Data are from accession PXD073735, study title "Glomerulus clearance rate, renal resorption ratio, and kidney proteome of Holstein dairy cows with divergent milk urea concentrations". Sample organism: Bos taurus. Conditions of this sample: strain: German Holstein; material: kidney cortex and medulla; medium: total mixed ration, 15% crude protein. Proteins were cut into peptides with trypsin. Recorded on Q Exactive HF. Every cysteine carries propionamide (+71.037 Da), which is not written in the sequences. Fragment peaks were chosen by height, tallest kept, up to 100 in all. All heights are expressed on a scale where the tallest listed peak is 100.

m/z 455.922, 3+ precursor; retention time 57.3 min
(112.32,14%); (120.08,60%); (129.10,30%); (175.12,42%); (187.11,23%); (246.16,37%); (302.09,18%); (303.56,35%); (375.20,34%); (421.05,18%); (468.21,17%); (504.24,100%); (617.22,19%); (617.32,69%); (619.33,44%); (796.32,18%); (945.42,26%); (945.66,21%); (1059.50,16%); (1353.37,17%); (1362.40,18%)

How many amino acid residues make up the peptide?
Its length is 11 residues.

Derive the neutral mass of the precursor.
1364.744 Da, obtained as 3 × (m/z − 1.00728).

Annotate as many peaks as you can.
imm. F 120.08, y1 175.12, y2 246.16, y3 375.20, y4 504.24, y5 617.32, y10(2+) 619.33

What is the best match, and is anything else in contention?
KVFFNILEEAR [99%]

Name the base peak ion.
What appears at m/z 504.24 is y4, namely the last 4 residues (EEAR), charge 1+.